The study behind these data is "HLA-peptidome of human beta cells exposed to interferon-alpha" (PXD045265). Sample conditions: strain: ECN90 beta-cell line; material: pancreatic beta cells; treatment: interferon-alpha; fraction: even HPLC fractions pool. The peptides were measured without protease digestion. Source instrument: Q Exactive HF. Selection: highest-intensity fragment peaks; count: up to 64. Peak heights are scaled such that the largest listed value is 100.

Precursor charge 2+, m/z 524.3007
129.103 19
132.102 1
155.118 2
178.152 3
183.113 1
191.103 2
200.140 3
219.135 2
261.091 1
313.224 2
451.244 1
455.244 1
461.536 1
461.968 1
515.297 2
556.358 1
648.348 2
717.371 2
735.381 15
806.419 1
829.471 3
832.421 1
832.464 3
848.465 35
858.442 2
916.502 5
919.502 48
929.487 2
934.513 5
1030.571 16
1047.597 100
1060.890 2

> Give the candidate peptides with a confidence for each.
KAISRWSSL
Chance of being right: 0.99

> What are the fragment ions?
y1 (132.10), b2-NH3 (183.11), b2 (200.14), y2 (219.14), b3 (313.22), y8-H2O(2+) (451.24), p-H2O(2+) (515.30), b5 (556.36), y5 (648.35), y6-H2O (717.37), y6 (735.38), b7 (829.47), y7 (848.47), b8 (916.50), y8 (919.50), p (1047.60)

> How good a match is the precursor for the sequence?
Theory gives m/z 524.3009; the error is then -0.4 ppm.

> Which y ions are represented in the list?
y1, y2, y5, y6, y7 and y8.

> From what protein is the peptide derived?
T-complex protein 1 subunit gamma (CCT3, P49368), residues 163 to 171.

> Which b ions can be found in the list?
b2, b3, b5, b7 and b8.